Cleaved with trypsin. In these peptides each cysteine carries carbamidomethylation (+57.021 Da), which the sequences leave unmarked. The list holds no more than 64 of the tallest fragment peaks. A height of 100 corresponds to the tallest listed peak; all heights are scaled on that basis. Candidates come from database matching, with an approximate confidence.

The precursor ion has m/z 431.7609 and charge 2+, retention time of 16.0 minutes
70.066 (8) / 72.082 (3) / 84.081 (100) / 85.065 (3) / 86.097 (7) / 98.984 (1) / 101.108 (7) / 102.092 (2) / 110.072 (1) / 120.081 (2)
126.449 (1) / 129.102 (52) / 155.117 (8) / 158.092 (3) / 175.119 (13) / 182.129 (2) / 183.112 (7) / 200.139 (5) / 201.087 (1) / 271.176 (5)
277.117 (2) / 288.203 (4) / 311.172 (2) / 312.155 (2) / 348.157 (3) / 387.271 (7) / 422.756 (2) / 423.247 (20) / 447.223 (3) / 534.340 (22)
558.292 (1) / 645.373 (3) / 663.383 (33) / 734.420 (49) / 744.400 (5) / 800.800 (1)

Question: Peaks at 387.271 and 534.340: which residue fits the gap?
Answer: The spacing of 147.069 matches phenylalanine (F), whose residue mass is 147.068.

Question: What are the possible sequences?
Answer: KAEFVLR (confidence 99%)

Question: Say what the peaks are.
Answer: 72.082 (imm V), 84.081 (imm K-NH3), 86.097 (imm L/I), 101.108 (a1), 120.081 (imm F), 158.092 (y1-NH3), 175.119 (y1), 182.129 (b2-H2O), 183.112 (b2-NH3), 200.139 (b2), 201.087 (internal-AE), 271.176 (y2-NH3), 277.117 (internal-EF), 288.203 (y2), 311.172 (b3-H2O), 312.155 (b3-NH3), 348.157 (internal-AEF), 387.271 (y3), 422.756 (parent-H2O(2+)), 423.247 (parent-NH3(2+)), 447.223 (internal-AEFV), 534.340 (y4), 558.292 (b5-NH3), 645.373 (y5-H2O), 663.383 (y5), 734.420 (y6)

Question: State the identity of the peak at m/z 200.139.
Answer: m/z 200.139 is labelled b2, which refers to the first 2 residues (KA), charge 1+.

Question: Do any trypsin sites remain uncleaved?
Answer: Yes; the enzyme missed 1, after K1.